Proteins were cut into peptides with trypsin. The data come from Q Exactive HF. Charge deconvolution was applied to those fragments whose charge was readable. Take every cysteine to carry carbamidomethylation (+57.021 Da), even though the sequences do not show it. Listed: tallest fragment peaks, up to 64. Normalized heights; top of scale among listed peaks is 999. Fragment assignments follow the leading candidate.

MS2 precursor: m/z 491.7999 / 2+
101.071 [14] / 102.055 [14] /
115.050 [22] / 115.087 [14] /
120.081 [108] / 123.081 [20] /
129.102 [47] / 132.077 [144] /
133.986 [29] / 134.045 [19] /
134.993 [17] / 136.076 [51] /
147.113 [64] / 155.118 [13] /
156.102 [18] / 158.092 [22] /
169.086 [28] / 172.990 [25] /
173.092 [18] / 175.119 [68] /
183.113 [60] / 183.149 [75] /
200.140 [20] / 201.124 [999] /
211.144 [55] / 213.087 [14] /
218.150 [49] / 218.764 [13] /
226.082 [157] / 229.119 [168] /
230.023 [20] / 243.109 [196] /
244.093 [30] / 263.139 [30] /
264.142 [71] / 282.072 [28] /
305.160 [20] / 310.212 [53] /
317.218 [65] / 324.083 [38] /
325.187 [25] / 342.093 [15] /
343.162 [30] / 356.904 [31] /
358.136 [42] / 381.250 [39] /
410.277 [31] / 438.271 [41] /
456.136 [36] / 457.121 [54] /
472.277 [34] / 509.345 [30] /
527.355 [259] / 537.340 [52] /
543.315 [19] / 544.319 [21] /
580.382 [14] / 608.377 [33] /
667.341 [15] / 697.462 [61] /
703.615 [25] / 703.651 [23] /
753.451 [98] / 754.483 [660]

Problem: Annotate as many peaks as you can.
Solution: 147.11 (y1), 218.15 (y2), 317.22 (y3), 527.36 (y5), 697.46 (y7), 754.48 (y8), 229.12 (b2), 343.16 (b4), 129.10 (y1-H2O), 200.14 (y2-H2O), 201.12 (a2), 115.05 (int(GG)), 183.15 (int(LP-CO)), 211.14 (int(LP)), 310.21 (int(PIV)), 325.19 (int(GGLP)), 381.25 (int(GLPI))

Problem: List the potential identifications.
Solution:
* DLGGLPIVAK 0.99

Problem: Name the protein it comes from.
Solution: Armadillo repeat-containing X-linked protein 3 (ARMCX3, Q9UH62), residues 161 to 170.